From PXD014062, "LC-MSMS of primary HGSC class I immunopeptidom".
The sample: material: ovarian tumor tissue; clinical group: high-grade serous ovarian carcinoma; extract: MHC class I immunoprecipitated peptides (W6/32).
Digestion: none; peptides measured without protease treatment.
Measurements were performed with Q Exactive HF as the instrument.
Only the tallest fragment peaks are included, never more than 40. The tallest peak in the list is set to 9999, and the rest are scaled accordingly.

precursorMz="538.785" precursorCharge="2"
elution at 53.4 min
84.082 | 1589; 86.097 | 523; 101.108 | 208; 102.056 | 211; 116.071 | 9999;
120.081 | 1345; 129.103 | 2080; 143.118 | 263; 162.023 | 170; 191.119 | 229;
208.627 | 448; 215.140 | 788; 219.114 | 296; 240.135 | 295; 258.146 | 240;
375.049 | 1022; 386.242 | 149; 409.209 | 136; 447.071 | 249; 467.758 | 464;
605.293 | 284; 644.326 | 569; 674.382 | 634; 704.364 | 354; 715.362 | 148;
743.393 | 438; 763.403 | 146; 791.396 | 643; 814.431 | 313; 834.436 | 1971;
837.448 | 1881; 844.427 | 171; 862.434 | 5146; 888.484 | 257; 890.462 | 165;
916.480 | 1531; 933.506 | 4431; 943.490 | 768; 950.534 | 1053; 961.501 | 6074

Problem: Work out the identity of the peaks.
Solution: immonium K-NH3 84.08, a1 101.11, immonium E 102.06, y1 116.07, immonium F 120.08, FA-CO internal 191.12, y2 215.14, FA internal 219.11, b2-H2O 240.14, b2 258.15, b3 386.24, b5 644.33, a6 763.40, b6 791.40, a7 834.44, b7-H2O 844.43, b7 862.43, a8 933.51, b8-H2O 943.49, b8 961.50

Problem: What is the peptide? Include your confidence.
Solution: KEKEEFAVP [almost certain]

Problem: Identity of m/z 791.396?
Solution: m/z 791.396 is due to b6, that is, the first 6 residues (KEKEEF), charge 1+.

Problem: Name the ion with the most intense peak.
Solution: m/z 116.071, ion y1, the last residue (P), charge 1+.

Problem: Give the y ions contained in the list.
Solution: y1 and y2.

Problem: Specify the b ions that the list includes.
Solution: b2, b3, b5, b6, b7 and b8.